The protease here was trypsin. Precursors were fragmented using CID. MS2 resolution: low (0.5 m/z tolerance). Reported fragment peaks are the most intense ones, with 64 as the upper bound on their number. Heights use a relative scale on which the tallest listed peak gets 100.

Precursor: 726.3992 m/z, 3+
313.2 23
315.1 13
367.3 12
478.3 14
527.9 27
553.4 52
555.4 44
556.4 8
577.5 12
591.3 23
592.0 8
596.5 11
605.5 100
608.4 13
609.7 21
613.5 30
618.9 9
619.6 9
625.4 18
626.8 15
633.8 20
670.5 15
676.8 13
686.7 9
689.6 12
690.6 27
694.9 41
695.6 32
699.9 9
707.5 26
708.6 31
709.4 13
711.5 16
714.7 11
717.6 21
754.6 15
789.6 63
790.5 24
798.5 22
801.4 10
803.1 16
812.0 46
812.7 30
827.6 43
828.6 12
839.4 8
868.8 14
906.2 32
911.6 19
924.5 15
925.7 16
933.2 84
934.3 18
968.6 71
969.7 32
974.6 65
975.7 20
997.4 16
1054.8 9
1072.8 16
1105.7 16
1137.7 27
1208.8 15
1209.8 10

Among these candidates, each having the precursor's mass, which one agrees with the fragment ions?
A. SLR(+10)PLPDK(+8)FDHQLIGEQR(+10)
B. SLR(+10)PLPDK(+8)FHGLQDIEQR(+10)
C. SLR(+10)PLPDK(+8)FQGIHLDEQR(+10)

Answer: B (SLR(+10)PLPDK(+8)FHGLQDIEQR(+10)).

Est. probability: 99%
Explained peaks: 313.2 = y2; 367.3 = b3; 527.9 = b9-18^2; 553.4 = y9^2; 555.4 = y4; 556.4 = y4 iso1; 577.5 = b5; 596.5 = b10-18^2; 605.5 = b10^2; 626.8 = y10^2; 670.5 = y5; 690.6 = b12^2; 694.9 = y11^2; 754.6 = b13^2; 789.6 = b7; 790.5 = b7 iso1; 798.5 = y6; 803.1 = b14-18^2; 812.0 = b14^2; 868.8 = b15^2; 906.2 = y15^2; 911.6 = y7; 925.7 = b8; 933.2 = b16^2; 968.6 = y8; 969.7 = y8 iso1; 997.4 = b17^2; 1072.8 = b9; 1105.7 = y9